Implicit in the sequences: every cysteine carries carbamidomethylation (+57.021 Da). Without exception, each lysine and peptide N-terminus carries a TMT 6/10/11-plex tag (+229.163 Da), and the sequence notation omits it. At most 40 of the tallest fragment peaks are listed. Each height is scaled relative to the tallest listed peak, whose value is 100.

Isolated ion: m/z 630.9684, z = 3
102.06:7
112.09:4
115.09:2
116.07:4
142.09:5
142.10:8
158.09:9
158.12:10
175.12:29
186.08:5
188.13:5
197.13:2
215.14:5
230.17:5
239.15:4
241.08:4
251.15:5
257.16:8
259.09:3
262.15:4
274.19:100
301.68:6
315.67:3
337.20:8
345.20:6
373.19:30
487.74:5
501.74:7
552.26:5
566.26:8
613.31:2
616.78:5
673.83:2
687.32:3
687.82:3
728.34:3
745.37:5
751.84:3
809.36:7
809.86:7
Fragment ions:
m/z 175.12: y1 +R
m/z 274.19: y2 +V
m/z 345.20: b1 +D
m/z 251.15: b2^2 +R
m/z 315.67: b3^2 +E
m/z 745.37: b4 +D
m/z 373.19: b4^2
m/z 501.74: b6^2 +QE
m/z 566.26: b7^2 +E
m/z 687.32: b9^2 +EL
m/z 751.84: b10^2 +E
m/z 809.36: b11^2 +D
m/z 158.09: y1-17
m/z 257.16: y2-17
m/z 728.34: b4-17
m/z 241.08: internal EE-18
m/z 259.09: internal EE
m/z 102.06: E immonium
m/z 112.09: R-17 immonium
m/z 230.17: whole tag
m/z 687.82: b9^2 isotope
m/z 809.86: b11^2 isotope
Peptide candidates:
1. DREDQEEELEDVR | secure
PTMs: only the fixed ones | Molecular formula: C73[13C]4H124N21[15N]O33 | Monoisotopic mass: 1889.8806 Da

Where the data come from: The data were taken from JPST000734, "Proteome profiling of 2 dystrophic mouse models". Origin (species): Mus musculus. Experimental condition: strain: C57BL/6 background; material: tibialis anterior muscle; health: mixed: healthy and Duchenne muscular dystrophy models; multiplexed genotypes: wild type, mdx, mdx52 (3 mice each); fraction: IEF fraction 07. The sample was digested using trypsin. Spectra were recorded on Q Exactive using HCD fragmentation.